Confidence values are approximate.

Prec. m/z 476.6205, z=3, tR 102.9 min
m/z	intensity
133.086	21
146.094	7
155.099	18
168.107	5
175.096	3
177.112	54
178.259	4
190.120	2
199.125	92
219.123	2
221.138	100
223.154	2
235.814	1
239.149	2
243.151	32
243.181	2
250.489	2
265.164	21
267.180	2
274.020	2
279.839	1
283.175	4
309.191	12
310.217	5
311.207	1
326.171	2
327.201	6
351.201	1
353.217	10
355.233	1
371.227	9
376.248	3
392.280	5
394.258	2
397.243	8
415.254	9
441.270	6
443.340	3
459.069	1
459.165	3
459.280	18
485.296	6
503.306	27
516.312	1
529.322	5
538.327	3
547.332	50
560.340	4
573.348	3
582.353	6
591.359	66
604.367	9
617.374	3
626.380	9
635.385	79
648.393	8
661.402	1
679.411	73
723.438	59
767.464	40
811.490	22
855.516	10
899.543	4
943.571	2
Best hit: VVLEEKLTLKQQ
Chance of being right: 50%
Annotated peaks:
811.490 b7
397.243 b7-18^2
441.270 b4
516.312 y4

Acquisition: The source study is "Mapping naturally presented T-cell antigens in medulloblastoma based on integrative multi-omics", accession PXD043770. The sample analysed here came from Homo sapiens. Immunopeptidomics atlas of medulloblastoma: HLA class I and class II peptides were immunoprecipitated from tumors of patients and sequenced by LC-MS/MS to find tumor-associated antigens, compared against a benign immunopeptidome database and integrated with transcriptomic and epigenetic data. Each tumor gives HLA class I and, for some, class II eluates, often with repeated injections. Experimental condition: material: brain tumor tissue; clinical group: medulloblastoma; extract: HLA class I immunoprecipitation (W6/32). Note that the peptides were measured with no protease digestion. Acquired on Orbitrap Fusion Lumos with CID.